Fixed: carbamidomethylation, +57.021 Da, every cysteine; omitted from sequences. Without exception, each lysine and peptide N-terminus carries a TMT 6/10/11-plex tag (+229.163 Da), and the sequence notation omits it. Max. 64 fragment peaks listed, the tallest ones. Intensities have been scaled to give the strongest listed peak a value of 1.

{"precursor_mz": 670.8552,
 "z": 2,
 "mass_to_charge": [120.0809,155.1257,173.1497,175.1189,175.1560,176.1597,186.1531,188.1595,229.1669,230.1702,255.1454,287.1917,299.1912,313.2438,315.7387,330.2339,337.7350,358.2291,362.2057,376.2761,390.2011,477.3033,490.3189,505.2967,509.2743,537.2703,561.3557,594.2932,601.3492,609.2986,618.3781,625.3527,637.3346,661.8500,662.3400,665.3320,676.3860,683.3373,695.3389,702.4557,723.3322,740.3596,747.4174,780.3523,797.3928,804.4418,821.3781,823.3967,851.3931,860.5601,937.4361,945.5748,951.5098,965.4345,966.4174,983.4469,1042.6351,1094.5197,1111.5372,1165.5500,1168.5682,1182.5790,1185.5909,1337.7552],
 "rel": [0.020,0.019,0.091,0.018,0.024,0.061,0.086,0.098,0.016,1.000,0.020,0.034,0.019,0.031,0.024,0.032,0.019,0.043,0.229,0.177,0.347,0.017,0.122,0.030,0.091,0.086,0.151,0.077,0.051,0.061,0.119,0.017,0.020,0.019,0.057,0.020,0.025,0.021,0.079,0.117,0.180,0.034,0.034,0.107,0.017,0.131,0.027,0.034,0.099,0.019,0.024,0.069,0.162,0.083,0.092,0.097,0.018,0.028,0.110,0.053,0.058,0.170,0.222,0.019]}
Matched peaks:
y1 376.2761
y2 490.3189
y3 618.3781
y4 747.4174
y5 804.4418
y6 951.5098
b1 390.2011
b2 537.2703
b3 594.2932
b4 723.3322
b5 851.3931
b6 965.4345
y3-17 601.3492
a1 362.2057
a2 509.2743
a4 695.3389
a5 823.3967
a6 937.4361
prec-18^2 661.8500
prec-17^2 662.3400
Imm-F 120.0809
cleaved tag 230.1702
Suggested sequence: CFGEQNK - 99%
PTMs: only the fixed ones | Chemical formula: C52[13C]8H95N13[15N]2O17S | Monoisotopic mass: 1339.6960 Da | Mass error: -0.1 ppm | Intensity explained: 59% | Bond coverage: 6 of 6 | Precursor neutral mass: 1339.696 Da | Residues the ladder does not order: none

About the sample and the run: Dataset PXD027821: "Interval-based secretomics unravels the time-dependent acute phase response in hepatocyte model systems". Species of origin: Homo sapiens. The proteins had been digested by trypsin. Instrument used: Q Exactive.